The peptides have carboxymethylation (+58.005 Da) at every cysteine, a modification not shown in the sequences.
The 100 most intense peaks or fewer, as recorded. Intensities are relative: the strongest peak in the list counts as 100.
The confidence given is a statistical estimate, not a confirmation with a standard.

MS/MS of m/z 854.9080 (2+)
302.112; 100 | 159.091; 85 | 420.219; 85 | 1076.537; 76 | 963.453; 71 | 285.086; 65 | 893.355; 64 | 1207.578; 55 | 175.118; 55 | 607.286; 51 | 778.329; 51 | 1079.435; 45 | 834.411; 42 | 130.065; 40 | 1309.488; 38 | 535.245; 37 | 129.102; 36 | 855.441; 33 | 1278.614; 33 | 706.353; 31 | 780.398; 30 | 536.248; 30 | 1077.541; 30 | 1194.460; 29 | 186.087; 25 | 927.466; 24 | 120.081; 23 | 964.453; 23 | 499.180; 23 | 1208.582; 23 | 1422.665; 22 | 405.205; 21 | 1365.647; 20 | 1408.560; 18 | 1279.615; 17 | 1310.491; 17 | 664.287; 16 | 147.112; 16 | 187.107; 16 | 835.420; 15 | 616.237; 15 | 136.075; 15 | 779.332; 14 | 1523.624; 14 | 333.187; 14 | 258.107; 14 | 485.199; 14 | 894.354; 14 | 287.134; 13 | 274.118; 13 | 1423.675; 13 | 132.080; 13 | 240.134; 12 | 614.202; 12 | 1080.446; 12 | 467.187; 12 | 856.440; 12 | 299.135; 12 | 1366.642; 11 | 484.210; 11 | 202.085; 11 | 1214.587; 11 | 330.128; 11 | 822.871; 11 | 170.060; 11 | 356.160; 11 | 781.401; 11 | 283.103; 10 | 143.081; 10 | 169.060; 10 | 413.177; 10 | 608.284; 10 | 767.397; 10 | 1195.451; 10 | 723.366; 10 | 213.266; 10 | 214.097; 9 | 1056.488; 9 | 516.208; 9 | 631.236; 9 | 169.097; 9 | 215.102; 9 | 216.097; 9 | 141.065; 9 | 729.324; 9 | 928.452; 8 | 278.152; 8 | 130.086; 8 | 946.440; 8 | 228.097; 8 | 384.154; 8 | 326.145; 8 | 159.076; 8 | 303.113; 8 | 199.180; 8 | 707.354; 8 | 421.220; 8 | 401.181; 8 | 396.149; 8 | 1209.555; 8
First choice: ANTGSAMLEQVAMTER 90%
Molecular formula: C68H117N21O26S2
Explained intensity: 35%
Neutral mass: 1707.801 Da
Residues the ladder does not order: A1-N2, A12-M13, T14-E15
Fragment ions: 169.060 [b2-17], 175.118 [y1], 186.087 [b2], 216.097 [GSA internal], 287.134 [b3], 326.145 [b4-18], 405.205 [y3], 413.177 [b5-18], 484.210 [b6-18], 485.199 [b6-17], 607.286 [y5], 608.284 [y5 iso1], 616.237 [b7-17], 706.353 [y6], 707.354 [y6 iso1], 729.324 [b8-17], 834.411 [y7], 835.420 [y7 iso1], 963.453 [y8], 964.453 [y8 iso1], 1076.537 [y9], 1077.541 [y9 iso1], 1207.578 [y10], 1208.582 [y10 iso1], 1278.614 [y11], 1279.615 [y11 iso1], 1365.647 [y12], 1366.642 [y12 iso1], 1422.665 [y13], 1423.675 [y13 iso1]

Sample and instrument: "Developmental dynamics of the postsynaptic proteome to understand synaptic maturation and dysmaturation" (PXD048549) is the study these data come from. Species listed for the study: Callithrix jacchus and Mus musculus. Sample conditions: health: normal; time: adult; extract: postsynaptic density fraction. Proteins were subjected to digestion with trypsin. Instrument: Q Exactive HF-X (fragmentation by HCD).